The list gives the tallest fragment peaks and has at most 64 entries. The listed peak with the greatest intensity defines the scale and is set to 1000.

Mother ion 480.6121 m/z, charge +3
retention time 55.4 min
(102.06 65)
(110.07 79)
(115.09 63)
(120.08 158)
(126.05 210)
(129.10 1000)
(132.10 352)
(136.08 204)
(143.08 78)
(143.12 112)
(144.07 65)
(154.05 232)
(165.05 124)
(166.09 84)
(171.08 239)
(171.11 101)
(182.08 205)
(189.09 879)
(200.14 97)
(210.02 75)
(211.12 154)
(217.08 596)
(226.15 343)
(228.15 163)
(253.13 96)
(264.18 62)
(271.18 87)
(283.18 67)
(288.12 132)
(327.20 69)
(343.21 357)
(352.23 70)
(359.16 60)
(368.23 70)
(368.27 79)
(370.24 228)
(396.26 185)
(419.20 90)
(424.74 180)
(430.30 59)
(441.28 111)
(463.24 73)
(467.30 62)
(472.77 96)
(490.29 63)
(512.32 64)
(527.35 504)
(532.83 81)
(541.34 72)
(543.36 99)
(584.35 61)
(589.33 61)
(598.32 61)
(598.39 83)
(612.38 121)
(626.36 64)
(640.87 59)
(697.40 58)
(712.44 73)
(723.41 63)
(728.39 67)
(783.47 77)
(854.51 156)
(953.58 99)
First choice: SEAAKVAANAPKGIL, almost certain
PTMs: none
Molecular formula: C63H110N18O20
Theoretical neutral mass: 1438.8144 Da
Intensity explained: 42%
Backbone bonds with an ion: 12 of 14
Species: Homo sapiens
Order not fixed by the main ion series: S1-E2, K12-G13
What each peak is: immonium E = 102.06 | y1 = 132.10 | a2 = 189.09 | b2 = 217.08 | y5++ = 264.18 | internal-AAK = 271.18 | internal-PKG = 283.18 | b3 = 288.12 | b4 = 359.16 | internal-AAKV = 370.24 | internal-PKGI = 396.26 | y4 = 430.30 | y5 = 527.35 | y11-NH3++ = 532.83 | y11++ = 541.34 | b13++ = 598.32 | y6 = 598.39 | y13++ = 612.38 | y7 = 712.44 | b8 = 728.39 | y8 = 783.47 | y9 = 854.51 | y10 = 953.58

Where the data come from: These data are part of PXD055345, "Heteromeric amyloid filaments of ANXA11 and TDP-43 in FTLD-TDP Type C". The sample comes from Homo sapiens. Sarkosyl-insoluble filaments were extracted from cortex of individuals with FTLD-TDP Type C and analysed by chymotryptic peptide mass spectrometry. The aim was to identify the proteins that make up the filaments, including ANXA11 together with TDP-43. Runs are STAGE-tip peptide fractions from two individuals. Sample conditions: material: prefrontal cortex, sarkosyl-insoluble filament extract; clinical group: FTLD-TDP type C; extract: sarkosyl-insoluble, chymotrypsin digest; fraction: 3. Digestion was done with chymotrypsin. Fragmentation: HCD; instrument: Q Exactive Plus.